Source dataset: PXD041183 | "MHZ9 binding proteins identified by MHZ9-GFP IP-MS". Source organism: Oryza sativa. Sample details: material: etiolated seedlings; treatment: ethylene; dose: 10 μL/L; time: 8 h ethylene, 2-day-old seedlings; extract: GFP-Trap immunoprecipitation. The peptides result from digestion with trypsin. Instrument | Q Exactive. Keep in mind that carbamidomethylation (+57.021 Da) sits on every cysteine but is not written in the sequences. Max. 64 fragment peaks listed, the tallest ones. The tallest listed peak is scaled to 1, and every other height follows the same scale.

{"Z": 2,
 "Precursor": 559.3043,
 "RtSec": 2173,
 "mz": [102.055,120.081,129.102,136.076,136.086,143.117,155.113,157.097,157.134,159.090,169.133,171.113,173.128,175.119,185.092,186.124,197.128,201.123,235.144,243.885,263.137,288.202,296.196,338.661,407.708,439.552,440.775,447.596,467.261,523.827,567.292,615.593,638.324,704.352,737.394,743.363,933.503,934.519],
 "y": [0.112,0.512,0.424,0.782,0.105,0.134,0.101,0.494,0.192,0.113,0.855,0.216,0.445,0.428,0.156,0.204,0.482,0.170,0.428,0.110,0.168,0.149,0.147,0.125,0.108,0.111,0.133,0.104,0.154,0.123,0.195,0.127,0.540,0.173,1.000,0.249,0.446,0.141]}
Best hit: PSPVVAAFSSR (firm)
Molecular formula: C50H80N14O15 | Theoretical neutral mass: 1116.5928 Da | Mass error: +1.2 ppm | Share of listed intensity explained: 34%
Annotation:
- 120.081: F immonium
- 157.097: a2
- 175.119: y1
- 185.092: b2
- 296.196: PVV internal
- 467.261: y9 2+
- 567.292: y5
- 638.324: y6
- 737.394: y7